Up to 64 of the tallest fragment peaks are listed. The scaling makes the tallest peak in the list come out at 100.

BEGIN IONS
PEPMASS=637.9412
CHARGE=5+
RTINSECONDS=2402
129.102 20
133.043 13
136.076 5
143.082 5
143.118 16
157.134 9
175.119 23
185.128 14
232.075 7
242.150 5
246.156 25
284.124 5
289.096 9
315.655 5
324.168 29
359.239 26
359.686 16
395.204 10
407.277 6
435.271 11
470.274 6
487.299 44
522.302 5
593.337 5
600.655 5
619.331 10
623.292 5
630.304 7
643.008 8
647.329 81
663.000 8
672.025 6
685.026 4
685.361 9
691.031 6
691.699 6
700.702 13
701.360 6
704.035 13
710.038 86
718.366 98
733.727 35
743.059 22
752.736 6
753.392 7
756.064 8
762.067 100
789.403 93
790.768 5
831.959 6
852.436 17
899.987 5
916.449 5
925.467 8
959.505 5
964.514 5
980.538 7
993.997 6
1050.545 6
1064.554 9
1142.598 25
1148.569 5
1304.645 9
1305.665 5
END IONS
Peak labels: y(1) = 175.119; y(2) = 246.156; y(3) = 359.239; y(4) = 487.299; y(5) = 647.329; y(5)(2+) = 324.168; y(6) = 718.366; y(6)(2+) = 359.686; y(7) = 789.403; y(7)(2+) = 395.204; y(9) = 959.505; b(2) = 185.128; b(4) = 435.271; b(5) = 522.302; b(6) = 593.337; b(8) = 852.436; b(9) = 980.538; b(17)(2+) = 899.987; b(18)(3+) = 619.331; b(19)(3+) = 643.008; b(20)(3+) = 672.025; b(21)(3+) = 691.031; b(22)(2+) = 1064.554; b(22)(3+) = 710.038; b(23)(3+) = 743.059; b(24)(2+) = 1142.598; b(24)(3+) = 762.067; y(4)-NH3 = 470.274; y(5)-NH3 = 630.304; y(5)-NH3(2+) = 315.655; a(2) = 157.134; a(4) = 407.277; AA internal = 143.082; AC[Carbamidomethyl] internal = 232.075; QI internal = 242.150; PGE internal = 284.124; C[Carbamidomethyl]Q internal = 289.096; Imm-C(cam) = 133.043
Proposed sequence: ALLHSAC[Carbamidomethyl]VKPGESVLVHGASGGVGIAAC[Carbamidomethyl]QIAR
Match confidence: 0.99
Modified residues: carbamidomethylation on C7 and carbamidomethylation on C28
Formula: C136H229N43O41S2
Calculated mass: 3184.6598 Da
Precursor mass error: +3.1 ppm
Backbone bonds with an ion: 21 of 31
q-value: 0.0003
Source protein: Zeta-crystallin (CRYZ, O97764)
Residues: 139-170
Measured neutral mass: 3184.670 Da

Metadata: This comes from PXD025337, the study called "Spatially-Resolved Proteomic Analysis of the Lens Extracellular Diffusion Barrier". This sample is of Bos taurus origin. Conditions of this sample: material: lens cortex (laser capture microdissected). Digestion protease: trypsin. The mass spectrometer used was Q Exactive Plus, with HCD as the fragmentation method.